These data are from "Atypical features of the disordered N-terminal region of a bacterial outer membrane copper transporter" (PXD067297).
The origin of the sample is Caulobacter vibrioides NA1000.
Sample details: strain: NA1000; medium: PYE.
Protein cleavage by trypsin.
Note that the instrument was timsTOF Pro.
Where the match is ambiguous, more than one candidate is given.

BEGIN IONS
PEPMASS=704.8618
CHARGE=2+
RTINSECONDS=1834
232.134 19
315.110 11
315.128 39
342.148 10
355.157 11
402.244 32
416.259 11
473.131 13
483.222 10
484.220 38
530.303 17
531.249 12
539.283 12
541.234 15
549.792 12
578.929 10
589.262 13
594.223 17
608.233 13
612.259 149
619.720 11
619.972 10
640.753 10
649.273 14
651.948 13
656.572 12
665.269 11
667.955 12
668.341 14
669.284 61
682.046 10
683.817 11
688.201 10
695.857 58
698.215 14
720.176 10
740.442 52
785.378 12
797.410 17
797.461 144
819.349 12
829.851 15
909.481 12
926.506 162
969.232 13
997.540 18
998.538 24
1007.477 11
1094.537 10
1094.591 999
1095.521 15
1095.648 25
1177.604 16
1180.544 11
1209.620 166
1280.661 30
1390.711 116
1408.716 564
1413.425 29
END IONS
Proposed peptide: GAADPAEGPLQGLGR (0.99)
Modifications: none
Formula: C59H97N19O21
Share of listed intensity explained: 79%
Bond coverage: 9 of 14
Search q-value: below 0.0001
Protein match: NAD(+) diphosphatase (CCNA_00267, A0A0H3C5J2)
Organism: Caulobacter vibrioides
Measured neutral mass: 1407.709 Da
Termini: one end was not made by the enzyme
Residues whose order the peaks leave open: G1-A2, P9-L10, G12-R15
Ion assignments: 315.128: b4, 402.244: y4, 483.222: b6, 530.303: y5, 539.283: y11-NH3^2, 612.259: b7, 669.284: b8, 695.857: precursor-H2O^2, 740.442: y7, 797.461: y8, 909.481: y9-NH3, 926.506: y9, 997.540: y10, 1007.477: b11, 1094.591: y11, 1209.620: y12, 1280.661: y13, 1408.716: precursor